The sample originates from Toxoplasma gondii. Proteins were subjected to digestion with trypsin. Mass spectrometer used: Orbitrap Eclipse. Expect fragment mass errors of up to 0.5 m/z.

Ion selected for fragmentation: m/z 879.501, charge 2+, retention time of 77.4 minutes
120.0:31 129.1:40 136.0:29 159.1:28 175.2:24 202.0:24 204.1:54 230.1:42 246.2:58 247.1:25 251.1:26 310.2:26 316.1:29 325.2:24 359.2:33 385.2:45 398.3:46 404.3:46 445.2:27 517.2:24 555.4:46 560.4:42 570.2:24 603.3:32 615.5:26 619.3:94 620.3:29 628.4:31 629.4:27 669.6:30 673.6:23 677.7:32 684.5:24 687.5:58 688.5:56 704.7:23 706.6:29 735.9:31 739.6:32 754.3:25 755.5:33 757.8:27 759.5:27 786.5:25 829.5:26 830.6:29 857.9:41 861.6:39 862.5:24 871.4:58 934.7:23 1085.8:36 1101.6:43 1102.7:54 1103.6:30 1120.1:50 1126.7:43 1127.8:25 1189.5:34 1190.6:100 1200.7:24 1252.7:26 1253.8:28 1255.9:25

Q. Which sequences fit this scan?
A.
  LRDPFTAQGVLGVSLGK, probability 99%

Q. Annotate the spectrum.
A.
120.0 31 immonium F
129.1 40 y1-H2O
136.0 29 ?
159.1 28 ?
175.2 24 ?
202.0 24 ?
204.1 54 y2
230.1 42 ?
246.2 58 ?
247.1 25 ?
251.1 26 ?
310.2 26 ?
316.1 29 ?
325.2 24 ?
359.2 33 ?
385.2 45 b3
398.3 46 ?
404.3 46 y4
445.2 27 ?
517.2 24 ?
555.4 46 ?
560.4 42 y6
570.2 24 ?
603.3 32 ?
615.5 26 ?
619.3 94 ?
620.3 29 ?
628.4 31 b12(2+)
629.4 27 b5
669.6 30 ?
673.6 23 y7
677.7 32 ?
684.5 24 ?
687.5 58 y14(2+)
688.5 56 ?
704.7 23 ?
706.6 29 ?
735.9 31 ?
739.6 32 ?
754.3 25 ?
755.5 33 ?
757.8 27 ?
759.5 27 ?
786.5 25 ?
829.5 26 y9
830.6 29 ?
857.9 41 ?
861.6 39 ?
862.5 24 ?
871.4 58 ?
934.7 23 ?
1085.8 36 ?
1101.6 43 ?
1102.7 54 ?
1103.6 30 ?
1120.1 50 ?
1126.7 43 ?
1127.8 25 ?
1189.5 34 ?
1190.6 100 ?
1200.7 24 ?
1252.7 26 ?
1253.8 28 ?
1255.9 25 ?

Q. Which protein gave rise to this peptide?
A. Dihydroorotate dehydrogenase (quinone), mitochondrial (TGME49_210790, A0A125YJK1), residues 321 to 337.

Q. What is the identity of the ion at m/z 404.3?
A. That's y4 at m/z 404.3, in other words the last 4 residues (SLGK), charge 1+.